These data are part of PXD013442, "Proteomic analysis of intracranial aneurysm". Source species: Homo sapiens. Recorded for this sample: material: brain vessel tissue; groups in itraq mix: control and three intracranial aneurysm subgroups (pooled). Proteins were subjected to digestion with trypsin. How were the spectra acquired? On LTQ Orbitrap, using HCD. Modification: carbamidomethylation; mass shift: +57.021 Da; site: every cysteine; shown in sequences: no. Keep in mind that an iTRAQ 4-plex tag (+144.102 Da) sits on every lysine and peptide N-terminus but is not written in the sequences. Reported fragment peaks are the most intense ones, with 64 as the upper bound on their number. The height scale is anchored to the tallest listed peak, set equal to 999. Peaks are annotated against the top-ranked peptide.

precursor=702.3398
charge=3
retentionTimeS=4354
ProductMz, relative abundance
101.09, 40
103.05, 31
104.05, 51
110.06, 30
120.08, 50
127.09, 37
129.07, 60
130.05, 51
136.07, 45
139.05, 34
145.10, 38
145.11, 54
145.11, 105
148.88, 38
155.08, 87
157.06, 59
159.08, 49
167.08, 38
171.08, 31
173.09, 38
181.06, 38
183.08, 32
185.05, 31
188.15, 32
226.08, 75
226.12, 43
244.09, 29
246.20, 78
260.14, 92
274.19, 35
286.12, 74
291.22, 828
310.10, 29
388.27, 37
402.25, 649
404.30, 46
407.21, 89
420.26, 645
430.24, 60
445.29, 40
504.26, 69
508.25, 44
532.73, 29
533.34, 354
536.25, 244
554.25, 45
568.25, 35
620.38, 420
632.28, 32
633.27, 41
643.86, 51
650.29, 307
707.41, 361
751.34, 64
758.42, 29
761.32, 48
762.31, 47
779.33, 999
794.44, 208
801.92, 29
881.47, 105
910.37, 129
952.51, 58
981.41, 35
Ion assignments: {"291.22": "y1+ +K", "420.26": "y2+ +E", "533.34": "y3+ +L", "620.38": "y4+ +S", "707.41": "y5+ +S", "794.44": "y6+ +S", "881.47": "y7+ +S", "952.51": "y8+ +A", "260.14": "b1+ +D", "407.21": "b2+ +F", "536.25": "b3+ +E", "650.29": "b4+ +N", "779.33": "b5+ +E", "910.37": "b6+ +M", "981.41": "b7+ +A", "274.19": "y1-NH3+", "402.25": "y2-H2O+", "632.28": "b4-H2O+", "633.27": "b4-NH3+", "761.32": "b5-H2O+", "762.31": "b5-NH3+", "508.25": "a3+", "751.34": "a5+", "145.10": "internal-AT-CO", "155.08": "internal-AT-H2O", "159.08": "internal-AS", "173.09": "internal-AT", "226.08": "internal-EN-H2O", "244.09": "internal-EN", "104.05": "immonium M", "120.08": "immonium F"}
Proposed peptide: DFENEMATAASSSSLEK (prob. 0.90)
Chemical formula: C82[13C]6H141N21[15N]2O34S | Mass error: +4.8 ppm | Explained intensity: 81% | Peptide ends: one end was not made by the enzyme | Order taken from the database: T8-A9